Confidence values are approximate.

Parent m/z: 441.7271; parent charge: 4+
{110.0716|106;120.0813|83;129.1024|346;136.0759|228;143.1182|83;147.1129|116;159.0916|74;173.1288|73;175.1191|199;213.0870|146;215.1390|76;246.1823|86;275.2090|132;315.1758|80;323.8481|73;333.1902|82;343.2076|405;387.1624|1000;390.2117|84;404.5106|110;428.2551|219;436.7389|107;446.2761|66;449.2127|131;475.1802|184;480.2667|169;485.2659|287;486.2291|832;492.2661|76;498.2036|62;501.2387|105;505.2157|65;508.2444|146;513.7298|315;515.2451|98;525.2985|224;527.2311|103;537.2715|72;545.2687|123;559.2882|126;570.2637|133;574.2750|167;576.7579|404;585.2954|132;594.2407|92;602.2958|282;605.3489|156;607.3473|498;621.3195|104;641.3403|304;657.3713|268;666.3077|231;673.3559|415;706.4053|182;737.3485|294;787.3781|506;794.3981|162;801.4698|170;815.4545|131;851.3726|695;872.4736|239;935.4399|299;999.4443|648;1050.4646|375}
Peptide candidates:
* RDDVVVTKDDLM[+15.9949]DVK	0.99
Modifications: oxidation on M12
Theoretical neutral mass: 1762.8771 Da
Error: +1.2 ppm
Matched intensity: 28%
Source protein: malate synthase (PPAR00522_LOCUS13351, A0A7S0V1W2)
Protein positions: 414-428
Order not fixed by the main ion series: R1-D3, V6-K8, M12-D13
Explained peaks:
129.1024  y1-H2O+
147.1129  y1+
246.1823  y2+
387.1624  b3+
486.2291  b4+
508.2444  y4+
585.2954  b5+
621.3195  y5+
787.3781  y7-CH4SO+
851.3726  y7+

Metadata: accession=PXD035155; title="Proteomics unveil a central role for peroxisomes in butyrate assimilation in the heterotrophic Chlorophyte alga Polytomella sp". The biological source of the sample is Polytomella sp. SAG 198.80. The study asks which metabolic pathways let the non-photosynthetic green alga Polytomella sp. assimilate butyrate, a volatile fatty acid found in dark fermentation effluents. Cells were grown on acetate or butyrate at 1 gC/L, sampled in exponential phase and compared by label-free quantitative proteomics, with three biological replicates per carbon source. Conditions of this sample: strain: SAG 198.80; material: cells; medium: HAP medium with acetate (1 gC/L); time: exponential growth phase. Cleavage enzyme: trypsin. Spectra were acquired on Q Exactive HF.